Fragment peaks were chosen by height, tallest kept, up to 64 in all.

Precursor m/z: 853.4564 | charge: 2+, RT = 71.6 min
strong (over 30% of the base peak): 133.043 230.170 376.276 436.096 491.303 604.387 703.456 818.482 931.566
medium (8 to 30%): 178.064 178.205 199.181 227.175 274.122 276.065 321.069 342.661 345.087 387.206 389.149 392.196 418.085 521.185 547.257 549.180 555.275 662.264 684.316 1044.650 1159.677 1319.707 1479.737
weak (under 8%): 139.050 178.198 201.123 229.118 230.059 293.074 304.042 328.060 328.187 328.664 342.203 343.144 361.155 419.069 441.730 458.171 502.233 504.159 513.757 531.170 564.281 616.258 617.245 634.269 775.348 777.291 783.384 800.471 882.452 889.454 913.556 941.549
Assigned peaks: [(376.276, "y1"), (436.096, "C(+57.02)C(+57.02)D internal"), (931.566, "y6"), (818.482, "y5"), (604.387, "y3"), (703.456, "y4"), (491.303, "y2"), (230.170, "whole tag"), (133.043, "imm(C(cam))"), (199.181, "a2"), (549.180, "IC(+57.02)C(+57.02)D internal"), (321.069, "C(+57.02)C(+57.02) internal"), (1044.650, "y7"), (1159.677, "y8"), (662.264, "b5"), (389.149, "C(+57.02)DI internal"), (227.175, "b2"), (1319.707, "y9"), (387.206, "b3"), (276.065, "C(+57.02)D internal"), (274.122, "IC(+57.02) internal"), (1479.737, "y10"), (634.269, "a5"), (502.233, "C(+57.02)DIL internal"), (342.203, "DIL internal"), (293.074, "C(+57.02)C(+57.02)-CO internal"), (229.118, "DI internal"), (201.123, "DI-CO internal"), (800.471, "y5-H2O"), (775.348, "b6"), (328.187, "LDV internal"), (913.556, "y6-H2O")]
Suggested sequence: LIC(+57.02)C(+57.02)DILDVLDK(+229.16)
Reliability: 0.99
Elemental formula: C71[13C]4H129N16[15N]O23S2; Calculated mass: 1704.8993 Da; Mass error: -0.6 ppm; Bond coverage: 10 of 11; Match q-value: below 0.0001; Measured neutral mass: 1704.898 Da; Residues the ladder does not order: none

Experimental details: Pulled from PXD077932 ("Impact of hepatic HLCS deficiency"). organism=Mus musculus. The sample: run type: fraction series; material: liver; genotype: Hlcs floxed; time: 24 h fasted; tmt mix: eGFP-injected control and iCre-injected Hlcs liver knockout; fraction: 3. Cleavage enzyme: trypsin. Instrument and fragmentation method: Orbitrap Fusion Lumos, HCD.